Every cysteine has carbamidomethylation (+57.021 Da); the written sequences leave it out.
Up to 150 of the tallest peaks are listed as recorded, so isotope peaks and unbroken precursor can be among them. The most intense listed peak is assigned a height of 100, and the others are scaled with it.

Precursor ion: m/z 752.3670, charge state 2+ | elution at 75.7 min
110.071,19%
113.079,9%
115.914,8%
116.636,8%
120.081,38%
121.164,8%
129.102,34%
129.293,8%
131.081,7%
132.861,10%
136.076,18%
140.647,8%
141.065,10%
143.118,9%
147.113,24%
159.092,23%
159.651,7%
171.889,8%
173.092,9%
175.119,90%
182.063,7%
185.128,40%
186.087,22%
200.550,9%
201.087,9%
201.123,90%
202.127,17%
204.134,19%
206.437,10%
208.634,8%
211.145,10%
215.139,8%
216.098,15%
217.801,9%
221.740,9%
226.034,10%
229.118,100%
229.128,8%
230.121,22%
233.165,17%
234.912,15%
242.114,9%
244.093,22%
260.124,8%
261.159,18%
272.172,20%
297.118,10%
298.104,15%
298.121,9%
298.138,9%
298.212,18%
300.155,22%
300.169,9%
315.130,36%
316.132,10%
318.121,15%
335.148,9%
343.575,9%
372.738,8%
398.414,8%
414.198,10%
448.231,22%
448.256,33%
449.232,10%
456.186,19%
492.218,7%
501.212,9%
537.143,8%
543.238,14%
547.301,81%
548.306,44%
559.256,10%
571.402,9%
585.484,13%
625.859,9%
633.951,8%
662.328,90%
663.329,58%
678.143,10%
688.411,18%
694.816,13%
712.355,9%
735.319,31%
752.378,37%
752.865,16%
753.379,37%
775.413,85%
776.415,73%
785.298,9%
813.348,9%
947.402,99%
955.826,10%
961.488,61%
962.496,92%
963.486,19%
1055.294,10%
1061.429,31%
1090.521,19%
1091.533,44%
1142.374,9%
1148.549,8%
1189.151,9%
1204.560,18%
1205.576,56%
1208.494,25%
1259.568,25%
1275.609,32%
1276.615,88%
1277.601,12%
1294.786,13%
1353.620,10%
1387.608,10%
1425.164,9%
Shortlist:
- VEANEWIDVLCR | confident
Chemical formula: C65H102N18O21S | Precursor error: +0.5 ppm | Bonds covered: 10 of 11 | From protein: Ras GTPase-activating protein 2 (RASA2, Q15283) | Position in protein: 692-703 | Taxon: Homo sapiens | Order not fixed by the main ion series: V1-E2
Peak annotations:
159.092 imm(W)
175.119 y1
201.123 a2
202.127 a2 iso1
229.118 b2
230.121 b2 iso1
297.118 int. EAN-H2O
300.155 b3
315.130 int. EAN
316.132 int. EAN iso1
318.121 y2-NH3
335.148 y2
414.198 b4
448.231 y3
449.232 y3 iso1
543.238 b5
547.301 y4
548.306 y4 iso1
662.328 y5
663.329 y5 iso1
775.413 y6
776.415 y6 iso1
961.488 y7
1090.521 y8
1204.560 y9
1275.609 y10

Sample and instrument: Sampled organism(s): Homo sapiens. Recorded for this sample: clinical group: histologically normal; time: adult; material: B cells; extract: SDS-PAGE gel protein fractionation; method: gel fractionation, LTQ Orbitrap Elite; fraction: 21. For these spectra the fragmentation method was HCD.